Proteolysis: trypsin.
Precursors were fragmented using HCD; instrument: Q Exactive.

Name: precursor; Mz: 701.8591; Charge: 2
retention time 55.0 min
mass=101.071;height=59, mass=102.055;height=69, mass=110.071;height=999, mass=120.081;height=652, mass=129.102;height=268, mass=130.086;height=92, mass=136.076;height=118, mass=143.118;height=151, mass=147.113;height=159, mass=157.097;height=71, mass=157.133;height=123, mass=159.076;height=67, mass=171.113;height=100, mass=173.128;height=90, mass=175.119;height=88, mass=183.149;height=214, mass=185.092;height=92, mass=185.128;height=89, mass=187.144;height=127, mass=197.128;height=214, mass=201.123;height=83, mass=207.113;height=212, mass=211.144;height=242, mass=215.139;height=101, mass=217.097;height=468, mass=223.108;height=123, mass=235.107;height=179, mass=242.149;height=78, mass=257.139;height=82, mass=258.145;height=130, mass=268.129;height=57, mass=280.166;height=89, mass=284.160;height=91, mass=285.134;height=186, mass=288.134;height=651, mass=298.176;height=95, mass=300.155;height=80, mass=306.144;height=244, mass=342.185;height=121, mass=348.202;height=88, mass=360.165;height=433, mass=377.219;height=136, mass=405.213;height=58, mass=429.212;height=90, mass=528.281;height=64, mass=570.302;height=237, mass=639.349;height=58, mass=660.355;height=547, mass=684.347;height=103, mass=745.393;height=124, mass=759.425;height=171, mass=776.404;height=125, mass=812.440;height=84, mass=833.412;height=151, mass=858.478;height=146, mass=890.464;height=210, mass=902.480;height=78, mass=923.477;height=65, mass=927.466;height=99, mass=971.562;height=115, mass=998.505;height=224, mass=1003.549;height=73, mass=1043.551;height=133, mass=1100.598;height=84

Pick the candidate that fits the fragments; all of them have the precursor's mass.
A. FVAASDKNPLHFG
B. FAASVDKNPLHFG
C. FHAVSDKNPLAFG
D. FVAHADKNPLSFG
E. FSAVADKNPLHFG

Choice E (FSAVADKNPLHFG). How many b and y ions match? 8 for A, 8 for B, 2 for C, 1 for D and 12 for E.

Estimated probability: 99%
Fragment ions:
110.071: immonium H
120.081: immonium F
143.118: internal-AV-CO
159.076: internal-SA
171.113: internal-AV
183.149: internal-PL-CO
207.113: a2+
211.144: internal-PL
217.097: b2-H2O+
223.108: y2+
235.107: b2+
242.149: internal-AVA
257.139: internal-HF-CO
258.145: internal-SAV
285.134: internal-HF
288.134: b3-H2O+
306.144: b3+
348.202: internal-PLH
360.165: y3+
377.219: a4+
405.213: b4+
429.212: internal-ADKN
570.302: y5+
684.347: y6+
812.440: y7+
833.412: b8+
927.466: y8+
998.505: y9+
1043.551: b10+